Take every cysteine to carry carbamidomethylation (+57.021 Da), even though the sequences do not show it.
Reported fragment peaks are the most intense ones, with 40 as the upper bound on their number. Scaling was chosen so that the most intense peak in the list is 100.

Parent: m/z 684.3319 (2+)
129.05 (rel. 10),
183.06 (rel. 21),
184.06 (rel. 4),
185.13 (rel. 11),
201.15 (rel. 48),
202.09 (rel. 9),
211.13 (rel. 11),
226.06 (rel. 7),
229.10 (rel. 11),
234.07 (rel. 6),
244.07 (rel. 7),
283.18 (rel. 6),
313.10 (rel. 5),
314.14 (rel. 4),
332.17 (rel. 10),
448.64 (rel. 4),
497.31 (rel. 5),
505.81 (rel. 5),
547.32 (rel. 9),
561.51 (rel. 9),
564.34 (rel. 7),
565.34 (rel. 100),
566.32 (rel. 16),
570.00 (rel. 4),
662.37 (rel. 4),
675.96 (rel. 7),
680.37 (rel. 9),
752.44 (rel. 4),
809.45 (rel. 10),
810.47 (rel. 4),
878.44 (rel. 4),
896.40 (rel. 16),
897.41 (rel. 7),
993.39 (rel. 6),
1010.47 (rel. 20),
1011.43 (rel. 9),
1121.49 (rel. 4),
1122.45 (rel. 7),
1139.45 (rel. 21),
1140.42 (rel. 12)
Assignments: 565.34 -> y4; 201.15 -> a2; 1139.45 -> y9; 1010.47 -> y8; 566.32 -> y4 iso1; 896.40 -> y7; 1140.42 -> y9 iso1; 211.13 -> b2-H2O; 185.13 -> y1; 229.10 -> b2; 332.17 -> y2; 809.45 -> y6; 1011.43 -> y8 iso1; 561.51 -> y9-H2O 2+; 680.37 -> y5; 547.32 -> y4-H2O; 897.41 -> y7 iso1; 1122.45 -> y9-NH3; 993.39 -> y8-NH3; 505.81 -> y8 2+; 448.64 -> y7 2+; 1121.49 -> y9-H2O; 810.47 -> y6 iso1; 662.37 -> y5-H2O; 878.44 -> y7-H2O
Best candidate: EVENSEDPK(+8)FR(+10) (99%)
PTMs: a heavy SILAC label on K9 and a heavy SILAC label on R11
Chemical formula: C45[13C]12H88N10[15N]6O22
Calculated mass: 1366.6484 Da
Bond coverage: 8 of 10
Source protein: Vinculin (VCL, P18206)
Species: Homo sapiens
Stretches of unproven order: E1-V2, P8-K9

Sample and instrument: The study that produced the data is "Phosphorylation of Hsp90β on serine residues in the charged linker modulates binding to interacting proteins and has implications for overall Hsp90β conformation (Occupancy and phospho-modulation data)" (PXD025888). Sample: Homo sapiens. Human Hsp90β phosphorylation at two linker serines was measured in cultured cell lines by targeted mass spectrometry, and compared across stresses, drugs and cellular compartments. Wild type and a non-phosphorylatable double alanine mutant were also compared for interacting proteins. Instrument: Orbitrap Fusion. Low-resolution MS/MS; allow 0.5 m/z on fragment masses.